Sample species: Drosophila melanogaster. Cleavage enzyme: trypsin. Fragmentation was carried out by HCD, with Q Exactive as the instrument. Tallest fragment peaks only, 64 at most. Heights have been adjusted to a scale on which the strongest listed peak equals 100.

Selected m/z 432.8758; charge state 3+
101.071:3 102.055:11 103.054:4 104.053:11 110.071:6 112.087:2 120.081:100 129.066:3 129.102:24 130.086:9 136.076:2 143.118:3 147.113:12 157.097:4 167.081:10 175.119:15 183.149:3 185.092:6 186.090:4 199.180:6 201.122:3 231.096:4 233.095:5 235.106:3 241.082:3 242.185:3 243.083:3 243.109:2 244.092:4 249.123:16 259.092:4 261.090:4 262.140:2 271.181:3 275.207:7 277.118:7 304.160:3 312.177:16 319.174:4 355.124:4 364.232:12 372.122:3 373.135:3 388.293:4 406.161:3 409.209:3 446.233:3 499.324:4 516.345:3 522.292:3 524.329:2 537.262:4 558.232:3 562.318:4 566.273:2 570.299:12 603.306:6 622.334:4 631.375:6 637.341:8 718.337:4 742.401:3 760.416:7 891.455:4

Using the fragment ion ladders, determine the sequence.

The precursor has m/z 432.8758 and charge 3+, which gives a neutral mass of 1295.606 Da.

y series (read from the C-terminus; start 19.018, water plus a proton):
y1 147.113: +128.095 = K
y2 275.207: +128.094 = K
y3 388.293: +113.086 = L/I
y4 516.345: +128.052 = Q
y5 631.375: +115.030 = D
y6 760.416: +129.041 = E
y7 891.455: +131.039 = M
The gap from the last y ion to the whole peptide (MH+) is 405.16, which corresponds to a gap of unknown composition

b series, read from the N-terminus, beginning at a proton (1.007):
b2 277.118: +276.111 = possibly E + F (order not shown)
b3 406.161: +129.043 = E

Partial sequence: <gap 276.111>EMEDQLKK. Mass does not tell L from I, so L stands for either.

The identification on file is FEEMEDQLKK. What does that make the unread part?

276.111 = FE (calculated 276.111)
Its calculated mass is 1295.607 Da, and the precursor gives 1295.606.

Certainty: almost certain
Ions assigned:
y1: 147.113
y2: 275.207
y3: 388.293
y4: 516.345
y5: 631.375
y6: 760.416
y7: 891.455
y7(2+): 446.233
b2: 277.118
b3: 406.161
y1-H2O: 129.102
y1-NH3: 130.086
y4-NH3: 499.324
y6-H2O: 742.401
y9-H2O(2+): 566.273
a2: 249.123
EE-CO internal: 231.096
EM-CO internal: 233.095
EE-H2O internal: 241.082
LK internal: 242.185
DQ internal: 244.092
EE internal: 259.092
EM internal: 261.090
EDQ-H2O internal: 355.124
EDQ internal: 373.135
Imm-Q: 101.071
Imm-E: 102.055
Imm-M: 104.053
Imm-F: 120.081